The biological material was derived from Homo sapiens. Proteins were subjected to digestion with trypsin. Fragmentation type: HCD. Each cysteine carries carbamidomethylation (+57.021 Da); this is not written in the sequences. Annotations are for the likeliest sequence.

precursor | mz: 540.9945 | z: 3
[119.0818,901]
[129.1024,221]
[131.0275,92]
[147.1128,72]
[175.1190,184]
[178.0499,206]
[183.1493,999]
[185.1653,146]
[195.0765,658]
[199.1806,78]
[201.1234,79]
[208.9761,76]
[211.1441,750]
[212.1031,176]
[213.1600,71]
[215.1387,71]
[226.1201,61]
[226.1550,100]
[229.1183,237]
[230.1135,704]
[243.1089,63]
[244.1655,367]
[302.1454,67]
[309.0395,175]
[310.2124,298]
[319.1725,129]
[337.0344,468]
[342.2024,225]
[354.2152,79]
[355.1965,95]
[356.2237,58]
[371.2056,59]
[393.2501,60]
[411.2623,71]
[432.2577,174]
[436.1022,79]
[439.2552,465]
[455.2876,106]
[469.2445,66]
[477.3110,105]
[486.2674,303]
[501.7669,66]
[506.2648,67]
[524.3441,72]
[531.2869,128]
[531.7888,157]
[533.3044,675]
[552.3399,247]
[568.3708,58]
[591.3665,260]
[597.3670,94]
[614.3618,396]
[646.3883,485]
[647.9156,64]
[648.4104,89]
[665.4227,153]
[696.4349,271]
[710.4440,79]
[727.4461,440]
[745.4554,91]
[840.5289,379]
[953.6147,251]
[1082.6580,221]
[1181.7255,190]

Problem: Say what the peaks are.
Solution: 147.1128: y1, 244.1655: y2, 486.2674: y4, 614.3618: y5, 727.4461: y6, 840.5289: y7, 953.6147: y8, 477.3110: y8++, 1082.6580: y9, 1181.7255: y10, 591.3665: y10++, 696.4349: y12++, 230.1135: b2, 129.1024: y1-H2O, 226.1550: y2-H2O, 354.2152: y3-H2O, 355.1965: y3-NH3, 469.2445: y4-NH3, 212.1031: b2-H2O, 310.2124: PIV internal, 342.2024: IVE internal, 371.2056: KNQ internal, 439.2552: PIVE internal, 455.2876: IVEI internal, 552.3399: PIVEI internal, 665.4227: PIVEIL internal

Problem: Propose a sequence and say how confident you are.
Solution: TQPIVEILLKNQPK
Conf.: confident

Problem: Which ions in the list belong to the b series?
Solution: b2.